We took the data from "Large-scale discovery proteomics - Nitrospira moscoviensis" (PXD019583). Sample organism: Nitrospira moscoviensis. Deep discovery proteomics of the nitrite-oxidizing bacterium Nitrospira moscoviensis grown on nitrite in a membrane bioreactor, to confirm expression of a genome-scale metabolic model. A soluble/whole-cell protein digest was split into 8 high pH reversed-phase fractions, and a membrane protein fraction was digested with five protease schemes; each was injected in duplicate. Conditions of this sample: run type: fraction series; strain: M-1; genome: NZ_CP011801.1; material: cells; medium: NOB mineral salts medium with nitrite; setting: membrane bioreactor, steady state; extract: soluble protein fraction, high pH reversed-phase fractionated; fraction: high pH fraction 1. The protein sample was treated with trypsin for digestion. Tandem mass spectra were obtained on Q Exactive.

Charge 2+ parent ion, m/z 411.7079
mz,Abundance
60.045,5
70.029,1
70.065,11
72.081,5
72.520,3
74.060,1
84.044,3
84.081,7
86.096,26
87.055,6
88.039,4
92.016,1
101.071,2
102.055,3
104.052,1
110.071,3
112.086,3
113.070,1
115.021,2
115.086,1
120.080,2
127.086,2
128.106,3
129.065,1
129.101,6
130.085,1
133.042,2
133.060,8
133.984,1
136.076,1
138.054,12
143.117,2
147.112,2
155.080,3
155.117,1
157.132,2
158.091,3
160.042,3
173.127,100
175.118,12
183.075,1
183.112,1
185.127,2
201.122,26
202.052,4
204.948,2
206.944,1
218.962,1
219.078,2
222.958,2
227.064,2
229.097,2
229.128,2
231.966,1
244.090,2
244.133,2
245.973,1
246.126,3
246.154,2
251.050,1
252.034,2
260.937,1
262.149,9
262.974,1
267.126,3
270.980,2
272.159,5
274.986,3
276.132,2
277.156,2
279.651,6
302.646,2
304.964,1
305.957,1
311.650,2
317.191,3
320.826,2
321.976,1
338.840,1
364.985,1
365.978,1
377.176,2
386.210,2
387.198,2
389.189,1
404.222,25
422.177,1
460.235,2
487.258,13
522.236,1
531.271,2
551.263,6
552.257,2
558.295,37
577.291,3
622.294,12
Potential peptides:
1. SLAM[+15.9949]SAAR | very high
Monoisotopic mass: 821.4065 Da; Cleavages seen: 6 of 7; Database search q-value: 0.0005; From protein: Uncharacterized protein (NITMOv2_4574, A0A0K2GK18); Position in protein: 199-206; Precursor neutral mass: 821.401 Da; Residues the ladder does not order: S1-L2
Fragment ions: 175.118 = y1, 246.154 = y2, 317.191 = y3, 404.222 = y4, 551.263 = y5, 276.132 = y5++, 622.294 = y6, 311.650 = y6++, 201.122 = b2, 272.159 = b3, 158.091 = y1-NH3, 229.128 = y2-NH3, 386.210 = y4-H2O, 387.198 = y4-NH3, 487.258 = y5-CH4SO, 244.133 = y5-CH4SO++, 267.126 = y5-H2O++, 558.295 = y6-CH4SO, 279.651 = y6-CH4SO++, 302.646 = y6-H2O++, 183.112 = b2-H2O, 60.045 = a1, 173.127 = a2, 157.132 = int. LA-CO, 185.127 = int. LA, 219.078 = int. AM[+15.9949], 86.096 = immonium L/I, 104.052 = immonium M, 112.086 = immonium R-NH3